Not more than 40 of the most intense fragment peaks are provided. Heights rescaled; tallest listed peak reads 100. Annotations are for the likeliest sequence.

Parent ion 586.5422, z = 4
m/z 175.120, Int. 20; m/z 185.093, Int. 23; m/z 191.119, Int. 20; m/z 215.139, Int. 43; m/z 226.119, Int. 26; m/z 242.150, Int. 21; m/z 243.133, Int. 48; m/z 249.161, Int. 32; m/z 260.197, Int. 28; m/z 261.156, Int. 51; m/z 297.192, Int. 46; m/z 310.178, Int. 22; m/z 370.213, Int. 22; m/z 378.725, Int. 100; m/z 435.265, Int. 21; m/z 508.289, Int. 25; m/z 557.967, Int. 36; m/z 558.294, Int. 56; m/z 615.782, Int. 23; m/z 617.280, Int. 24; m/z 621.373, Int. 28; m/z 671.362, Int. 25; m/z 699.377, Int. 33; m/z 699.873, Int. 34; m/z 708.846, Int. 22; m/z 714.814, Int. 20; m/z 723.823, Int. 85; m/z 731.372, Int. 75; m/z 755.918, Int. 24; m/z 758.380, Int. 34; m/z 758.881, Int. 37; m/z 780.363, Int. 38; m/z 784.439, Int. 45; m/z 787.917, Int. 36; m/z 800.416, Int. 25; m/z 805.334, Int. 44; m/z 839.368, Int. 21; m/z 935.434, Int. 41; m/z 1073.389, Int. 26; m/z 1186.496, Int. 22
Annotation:
261.156: y2
508.289: b4
615.782: y11++
621.373: b5
714.814: y13-H2O++
723.823: y13++
780.363: y14++
784.439: b6
935.434: y8
Ranked matches:
- HKLEIYISEGTHSTEEDINK: 0.90
Modifications: none
Theoretical neutral mass: 2342.1390 Da
Precursor mass error: +0.3 ppm
Bond coverage: 7 of 19
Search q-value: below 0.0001
Protein match: Cytosolic iron-sulfur assembly component 2A (CIAO2A, Q9H5X1)
Taxon: Homo sapiens

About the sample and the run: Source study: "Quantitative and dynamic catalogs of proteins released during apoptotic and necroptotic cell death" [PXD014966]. The sample analysed here came from Homo sapiens. Sample details: time: 7 h; method: label-free. Protease for the digest: trypsin. Fragmentation technique: HCD.